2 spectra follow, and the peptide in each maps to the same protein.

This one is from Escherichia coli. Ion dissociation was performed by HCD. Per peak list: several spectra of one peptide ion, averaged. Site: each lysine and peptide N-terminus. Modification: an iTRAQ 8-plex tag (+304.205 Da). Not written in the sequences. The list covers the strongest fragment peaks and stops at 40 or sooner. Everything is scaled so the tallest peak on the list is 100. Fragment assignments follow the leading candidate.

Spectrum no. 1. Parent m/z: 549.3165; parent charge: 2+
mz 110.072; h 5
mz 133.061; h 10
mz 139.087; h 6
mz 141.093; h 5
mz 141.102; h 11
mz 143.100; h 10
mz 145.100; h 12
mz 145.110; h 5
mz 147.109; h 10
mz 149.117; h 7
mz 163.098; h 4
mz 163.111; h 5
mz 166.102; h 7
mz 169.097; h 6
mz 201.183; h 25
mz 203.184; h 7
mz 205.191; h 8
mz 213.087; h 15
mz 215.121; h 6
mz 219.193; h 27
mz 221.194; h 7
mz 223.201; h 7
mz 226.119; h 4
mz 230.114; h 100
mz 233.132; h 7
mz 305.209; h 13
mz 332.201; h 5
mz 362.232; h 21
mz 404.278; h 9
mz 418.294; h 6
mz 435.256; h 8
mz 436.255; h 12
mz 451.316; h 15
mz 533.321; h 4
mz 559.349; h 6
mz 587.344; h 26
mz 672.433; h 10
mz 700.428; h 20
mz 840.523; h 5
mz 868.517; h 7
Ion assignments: 133.061 -> y1, 230.114 -> y2, 362.232 -> b1, 587.344 -> b3, 700.428 -> b4, 868.517 -> b6, 213.087 -> y2-NH3, 559.349 -> a3, 672.433 -> a4, 840.523 -> a6, 141.102 -> int. PA-CO, 169.097 -> int. PA, 226.119 -> int. PQ, 436.255 -> int. PQLP, 305.209 -> tag ion
Best hit: GPQLPAPN (high)

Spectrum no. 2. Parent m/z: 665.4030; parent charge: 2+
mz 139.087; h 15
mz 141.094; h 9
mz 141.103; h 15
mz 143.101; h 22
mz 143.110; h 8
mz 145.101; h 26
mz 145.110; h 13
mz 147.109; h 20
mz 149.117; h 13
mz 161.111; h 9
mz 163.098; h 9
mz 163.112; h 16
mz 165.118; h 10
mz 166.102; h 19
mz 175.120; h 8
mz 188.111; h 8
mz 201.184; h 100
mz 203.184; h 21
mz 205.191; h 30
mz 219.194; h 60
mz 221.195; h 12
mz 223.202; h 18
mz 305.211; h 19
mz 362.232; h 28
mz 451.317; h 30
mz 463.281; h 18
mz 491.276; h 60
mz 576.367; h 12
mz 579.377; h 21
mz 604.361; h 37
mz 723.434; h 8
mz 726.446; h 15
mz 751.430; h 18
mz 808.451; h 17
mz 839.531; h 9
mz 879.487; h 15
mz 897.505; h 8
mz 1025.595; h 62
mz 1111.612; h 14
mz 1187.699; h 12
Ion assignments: 451.317 -> y1, 579.377 -> y3, 726.446 -> y4, 839.531 -> y5, 362.232 -> b1, 491.276 -> b2, 604.361 -> b3, 751.430 -> b4, 808.451 -> b5, 879.487 -> b6, 463.281 -> a2, 576.367 -> a3, 723.434 -> a4, 305.211 -> tag ion
Best hit: GELFGAK (high)

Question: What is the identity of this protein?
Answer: 3-hydroxydecanoyl-[acyl-carrier-protein] dehydratase (fabA, P0A6Q3).

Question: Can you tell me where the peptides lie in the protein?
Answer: GELFGAK (19-25), GPQLPAPN (26-33).

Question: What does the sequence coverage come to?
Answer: A total of 15 of 172 residues (9%).